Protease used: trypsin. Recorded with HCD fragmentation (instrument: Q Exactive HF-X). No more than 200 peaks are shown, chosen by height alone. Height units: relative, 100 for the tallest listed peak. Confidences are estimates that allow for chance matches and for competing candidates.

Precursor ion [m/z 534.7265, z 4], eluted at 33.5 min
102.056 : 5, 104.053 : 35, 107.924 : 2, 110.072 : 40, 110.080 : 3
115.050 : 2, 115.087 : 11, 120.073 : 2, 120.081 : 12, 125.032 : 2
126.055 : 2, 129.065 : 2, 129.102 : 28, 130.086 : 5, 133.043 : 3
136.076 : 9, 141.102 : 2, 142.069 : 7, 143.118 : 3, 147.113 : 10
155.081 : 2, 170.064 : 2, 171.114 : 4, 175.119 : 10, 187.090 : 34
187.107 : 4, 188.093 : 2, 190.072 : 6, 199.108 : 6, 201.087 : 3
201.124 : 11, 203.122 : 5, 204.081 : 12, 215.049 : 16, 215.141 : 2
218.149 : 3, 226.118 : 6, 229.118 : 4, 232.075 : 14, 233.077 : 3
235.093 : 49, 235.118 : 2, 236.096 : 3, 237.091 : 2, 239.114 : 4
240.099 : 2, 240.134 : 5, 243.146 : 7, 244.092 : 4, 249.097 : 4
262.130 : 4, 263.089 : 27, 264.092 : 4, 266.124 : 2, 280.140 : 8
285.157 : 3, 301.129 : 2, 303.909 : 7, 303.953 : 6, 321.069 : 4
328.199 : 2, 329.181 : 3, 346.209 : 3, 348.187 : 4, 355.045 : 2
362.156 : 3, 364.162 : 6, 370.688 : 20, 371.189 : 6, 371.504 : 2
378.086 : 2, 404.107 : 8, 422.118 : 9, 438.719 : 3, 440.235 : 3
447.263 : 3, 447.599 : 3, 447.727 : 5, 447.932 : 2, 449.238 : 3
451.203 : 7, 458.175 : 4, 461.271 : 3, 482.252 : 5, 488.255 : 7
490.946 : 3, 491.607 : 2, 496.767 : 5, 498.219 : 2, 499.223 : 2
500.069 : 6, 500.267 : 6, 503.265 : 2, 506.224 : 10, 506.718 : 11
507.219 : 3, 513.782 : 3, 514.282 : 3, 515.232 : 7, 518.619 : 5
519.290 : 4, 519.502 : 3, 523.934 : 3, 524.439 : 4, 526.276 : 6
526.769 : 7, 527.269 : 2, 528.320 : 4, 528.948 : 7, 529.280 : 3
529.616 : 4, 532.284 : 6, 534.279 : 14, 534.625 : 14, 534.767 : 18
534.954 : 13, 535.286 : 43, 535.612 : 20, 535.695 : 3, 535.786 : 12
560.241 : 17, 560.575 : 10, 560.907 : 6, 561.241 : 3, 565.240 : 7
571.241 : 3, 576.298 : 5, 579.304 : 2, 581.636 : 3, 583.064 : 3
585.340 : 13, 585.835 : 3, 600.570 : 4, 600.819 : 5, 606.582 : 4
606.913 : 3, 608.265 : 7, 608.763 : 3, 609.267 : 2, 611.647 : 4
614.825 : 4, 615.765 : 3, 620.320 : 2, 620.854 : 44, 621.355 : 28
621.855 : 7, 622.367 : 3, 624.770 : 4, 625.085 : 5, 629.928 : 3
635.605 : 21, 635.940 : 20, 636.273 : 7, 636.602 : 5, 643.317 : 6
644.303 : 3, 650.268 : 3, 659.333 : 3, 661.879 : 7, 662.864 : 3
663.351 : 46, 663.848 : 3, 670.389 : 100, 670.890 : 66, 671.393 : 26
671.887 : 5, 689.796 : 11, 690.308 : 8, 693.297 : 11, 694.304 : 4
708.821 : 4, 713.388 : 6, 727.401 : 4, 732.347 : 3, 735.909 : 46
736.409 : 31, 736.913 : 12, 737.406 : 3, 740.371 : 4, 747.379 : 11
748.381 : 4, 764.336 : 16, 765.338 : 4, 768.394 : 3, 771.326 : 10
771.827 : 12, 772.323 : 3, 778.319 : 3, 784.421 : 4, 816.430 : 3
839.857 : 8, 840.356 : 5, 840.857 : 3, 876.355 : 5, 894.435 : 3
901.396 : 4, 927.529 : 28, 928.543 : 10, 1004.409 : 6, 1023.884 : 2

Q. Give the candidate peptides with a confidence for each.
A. AC[+57.0215]PEHYYADQHAQTC[+57.0215]ER
Probability: 0.90
Next best: none in contention

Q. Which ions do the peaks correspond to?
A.
m/z 102.056: immonium E
m/z 110.072: immonium H
m/z 133.043: immonium C(cam)
m/z 136.076: immonium Y
m/z 175.119: y1
m/z 204.081: a2
m/z 232.075: b2
m/z 233.077: b2 iso1
m/z 364.162: PEH internal
m/z 451.203: y7^2
m/z 458.175: b4
m/z 506.224: y8-18^2
m/z 506.718: y8-17^2
m/z 507.219: y8-17^2 iso1
m/z 515.232: y8^2
m/z 560.241: y13^3
m/z 560.575: y13^3 iso1
m/z 560.907: y13^3 iso2
m/z 561.241: y13^3 iso3
m/z 565.240: y4
m/z 608.265: y10^2
m/z 608.763: y10^2 iso1
m/z 609.267: y10^2 iso2
m/z 635.605: y15^3
m/z 635.940: y15^3 iso1
m/z 636.273: y15^3 iso2
m/z 636.602: y15^3 iso3
m/z 689.796: y11^2
m/z 693.297: y5
m/z 694.304: y5 iso1
m/z 764.336: y6
m/z 765.338: y6 iso1
m/z 771.326: y12^2
m/z 771.827: y12^2 iso1
m/z 772.323: y12^2 iso2
m/z 839.857: y13^2
m/z 840.356: y13^2 iso1
m/z 840.857: y13^2 iso2
m/z 901.396: y7

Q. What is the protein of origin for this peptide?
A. Proprotein convertase subtilisin/kexin type 5 (Pcsk5, Q04592), residues 1629 to 1645.